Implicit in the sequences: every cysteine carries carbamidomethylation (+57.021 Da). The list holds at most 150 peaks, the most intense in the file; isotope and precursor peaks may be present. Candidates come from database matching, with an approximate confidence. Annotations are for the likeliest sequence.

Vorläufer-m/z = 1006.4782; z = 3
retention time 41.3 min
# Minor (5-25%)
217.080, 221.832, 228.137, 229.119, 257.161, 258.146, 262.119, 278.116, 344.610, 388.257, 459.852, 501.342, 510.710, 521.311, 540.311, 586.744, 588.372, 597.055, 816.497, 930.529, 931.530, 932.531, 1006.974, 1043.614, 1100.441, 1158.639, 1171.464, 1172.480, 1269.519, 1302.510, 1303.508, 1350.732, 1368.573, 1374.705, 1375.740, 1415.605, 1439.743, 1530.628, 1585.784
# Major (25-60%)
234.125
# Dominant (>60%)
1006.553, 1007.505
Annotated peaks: 388.257 y3+, 501.342 y4+, 588.372 y5+, 816.497 y7+, 930.529 y8+, 1043.614 y9+, 1158.639 y10+, 1374.705 y12+, 262.119 b2+, 1100.441 b9+, 1171.464 b10+, 1302.510 b11+, 1415.605 b12+, 1530.628 b13+, 257.161 y2-H2O+, 258.146 y2-NH3+, 1585.784 y14-NH3+, 234.125 a2+, 228.137 internal IN, 229.119 internal ID, 931.530 y8+ iso1, 932.531 y8+ iso2, 1303.508 b11+ iso1
Match: NFDDNDEHLAMIDIDTDINDISLIQK
Certainty: firm, 99%
Formula: C128H201N33O49S; Intensity explained: 44%; Cleavages seen: 14 of 25; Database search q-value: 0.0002; Order not shown by the fragments: N1-F2, D3-L9, D15-T16, D20-I21, I24-K26

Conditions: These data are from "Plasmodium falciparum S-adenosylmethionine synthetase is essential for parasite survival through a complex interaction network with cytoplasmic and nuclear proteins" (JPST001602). The sample: organism: Plasmodium falciparum; strain: NF54; extract: streptavidin pull-down of biotinylated proteins; method: nanoLC-MS/MS Orbitrap Exploris 480 DDA positive mode. Protease used: trypsin. Note that fragmentation was by HCD.